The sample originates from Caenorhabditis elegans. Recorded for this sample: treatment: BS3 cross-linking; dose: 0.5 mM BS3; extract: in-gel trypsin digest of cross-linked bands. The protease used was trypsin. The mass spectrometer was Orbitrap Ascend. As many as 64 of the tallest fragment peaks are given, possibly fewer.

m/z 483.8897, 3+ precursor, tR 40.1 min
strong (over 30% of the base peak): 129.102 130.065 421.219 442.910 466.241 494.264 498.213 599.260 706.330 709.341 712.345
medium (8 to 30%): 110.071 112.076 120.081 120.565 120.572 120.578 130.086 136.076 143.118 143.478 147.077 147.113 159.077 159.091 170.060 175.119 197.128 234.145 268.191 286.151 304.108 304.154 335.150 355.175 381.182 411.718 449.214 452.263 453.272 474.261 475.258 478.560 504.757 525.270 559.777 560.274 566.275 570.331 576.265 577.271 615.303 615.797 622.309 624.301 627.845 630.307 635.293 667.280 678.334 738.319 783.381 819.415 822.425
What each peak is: 136.076 [immonium Y]; 159.091 [immonium W]; 175.119 [y1]; 286.151 [b2]; 335.150 [y2]; 421.219 [a3]; 449.214 [b3]; 498.213 [y3]; 599.260 [y4]; 667.280 [b4]; 712.345 [y5]; 738.319 [b5]; 783.381 [y6]
Rank 1: REYW[Dioxidation]ALTYC[Carbamidomethyl]R
Est. probability: 0.90
Competing matches: none
Chemical formula: C64H92N18O19S; Monoisotopic mass: 1448.6507 Da; Precursor mass error: -2.4 ppm; Matched intensity: 28%; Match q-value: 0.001; Source protein: Condensin complex subunit 1 (dpy-28, Q9U2M1); Protein positions: 1011-1020; Organism: Caenorhabditis elegans